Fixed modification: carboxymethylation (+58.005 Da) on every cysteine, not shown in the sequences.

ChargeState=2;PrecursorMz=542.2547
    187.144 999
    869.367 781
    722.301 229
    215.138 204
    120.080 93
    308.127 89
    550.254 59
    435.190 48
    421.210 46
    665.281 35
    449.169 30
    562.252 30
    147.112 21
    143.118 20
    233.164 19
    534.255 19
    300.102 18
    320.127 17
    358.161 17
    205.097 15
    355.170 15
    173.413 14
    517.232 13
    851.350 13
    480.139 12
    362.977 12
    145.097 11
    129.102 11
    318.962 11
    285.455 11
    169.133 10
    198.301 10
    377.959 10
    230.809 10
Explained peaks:
147.112,y1 +K
308.127,y2 +C
421.210,y3 +L
550.254,y4 +E
665.281,y5 +D
722.301,y6 +G
869.367,y7 +F
435.190,y7²⁺
215.138,b2 +TL
534.255,b5 +FGD
129.102,y1-H2O
851.350,y7-H2O
187.144,a2
205.097,internal-FG
358.161,internal-DEL
449.169,internal-FGDE
120.080,imm(F)
Peptide call: TLFGDELCK - confident, 99%
Modifications: only the fixed ones
Chemical formula: C47H74N10O17S
Monoisotopic mass: 1082.4954 Da
Precursor error: -0.5 ppm
Bonds covered: 7 of 8
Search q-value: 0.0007
Protein: Albumin (ALB, P02769)
Order not fixed by the main ion series: T1-L2

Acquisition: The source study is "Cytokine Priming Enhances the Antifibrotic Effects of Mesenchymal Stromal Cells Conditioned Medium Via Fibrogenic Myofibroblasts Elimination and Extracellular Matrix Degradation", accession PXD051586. Derived from Homo sapiens. Enzyme: trypsin. Spectrometer: Orbitrap Fusion.